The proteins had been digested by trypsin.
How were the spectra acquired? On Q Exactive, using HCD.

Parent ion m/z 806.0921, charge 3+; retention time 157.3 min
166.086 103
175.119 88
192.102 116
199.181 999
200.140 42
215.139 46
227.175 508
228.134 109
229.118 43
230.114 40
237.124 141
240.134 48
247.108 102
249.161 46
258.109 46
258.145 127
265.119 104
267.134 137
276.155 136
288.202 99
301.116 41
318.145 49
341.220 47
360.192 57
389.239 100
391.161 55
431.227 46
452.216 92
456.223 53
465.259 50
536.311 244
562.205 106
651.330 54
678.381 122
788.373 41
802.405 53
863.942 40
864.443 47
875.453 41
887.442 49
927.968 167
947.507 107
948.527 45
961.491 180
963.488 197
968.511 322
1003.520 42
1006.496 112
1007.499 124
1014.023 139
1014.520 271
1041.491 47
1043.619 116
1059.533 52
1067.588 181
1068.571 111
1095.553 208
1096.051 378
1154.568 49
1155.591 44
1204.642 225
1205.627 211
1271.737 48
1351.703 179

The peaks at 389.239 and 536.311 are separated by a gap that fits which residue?
Spacing 147.072 -> phenylalanine (F), residue mass 147.068.

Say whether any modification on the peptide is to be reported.
None to report.

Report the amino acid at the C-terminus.
That is lysine (K).

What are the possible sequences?
IIYTAGAFDLFHVGFLDFLEK, confident

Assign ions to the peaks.
a2 (199.181), b2 (227.175), y19(2+) 13C (1096.051), y8 (968.511), b18(2+) (1014.520), y4 (536.311), y10 (1204.642), y19(2+) (1095.553), y17(2+) (963.488), y9 (1067.588), y11 (1351.703), y16(2+) (927.968), internal YT-CO (237.124), y18(2+) (1014.023), y2 (276.155), y2-H2O (258.145), internal YT (265.119), internal YT-H2O (247.108), y3 (389.239), internal GAFD (391.161), y5 (651.330), y14(2+) 13C (864.443), internal DL (229.118), y14(2+) (863.942), internal TAG (230.114)

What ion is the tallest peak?
m/z: 199.181 | Ion: a2 | Description: the first 2 residues (II), charge 1+, minus CO

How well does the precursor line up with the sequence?
Calculated m/z 806.0911 implies an error of +1.2 ppm.

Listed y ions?
y2, y3, y4, y5, y8, y9, y10, y11, y14, y16, y17, y18 and y19.

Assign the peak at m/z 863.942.
Ion: y14(2+). m/z: 863.942. Corresponds to the last 14 residues (FDLFHVGFLDFLEK), charge 2+.